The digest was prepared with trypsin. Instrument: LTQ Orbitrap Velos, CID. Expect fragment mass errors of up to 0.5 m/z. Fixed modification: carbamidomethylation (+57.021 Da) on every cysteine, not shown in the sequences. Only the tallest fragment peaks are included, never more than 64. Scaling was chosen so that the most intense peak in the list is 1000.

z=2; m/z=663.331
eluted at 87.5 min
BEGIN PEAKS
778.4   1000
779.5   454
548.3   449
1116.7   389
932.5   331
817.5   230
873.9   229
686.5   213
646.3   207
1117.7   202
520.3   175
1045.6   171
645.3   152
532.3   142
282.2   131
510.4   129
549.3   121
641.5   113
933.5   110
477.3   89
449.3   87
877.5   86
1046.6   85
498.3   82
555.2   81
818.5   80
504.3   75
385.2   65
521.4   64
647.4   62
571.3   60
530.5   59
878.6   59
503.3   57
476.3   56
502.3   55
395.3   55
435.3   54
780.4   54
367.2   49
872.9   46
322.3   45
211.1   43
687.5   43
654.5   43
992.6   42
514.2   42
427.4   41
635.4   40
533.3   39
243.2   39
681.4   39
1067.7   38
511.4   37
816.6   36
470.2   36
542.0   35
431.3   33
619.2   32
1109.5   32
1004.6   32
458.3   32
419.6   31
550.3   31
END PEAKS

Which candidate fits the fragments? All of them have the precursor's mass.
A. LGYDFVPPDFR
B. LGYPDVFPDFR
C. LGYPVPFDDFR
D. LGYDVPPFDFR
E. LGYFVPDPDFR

Selected: D, LGYDVPPFDFR.

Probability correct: 0.98
Ions assigned: y2 at 322.3, b4-H2O at 431.3, b4 at 449.3, b5-H2O at 530.5, b5 at 548.3, b5 iso1 at 549.3, b6 at 645.3, prec-H2O++ at 654.5, y5 at 681.4, y6 at 778.4, y6 iso1 at 779.5, y7 at 877.5, y7 iso1 at 878.6, y8 at 992.6, b9 at 1004.6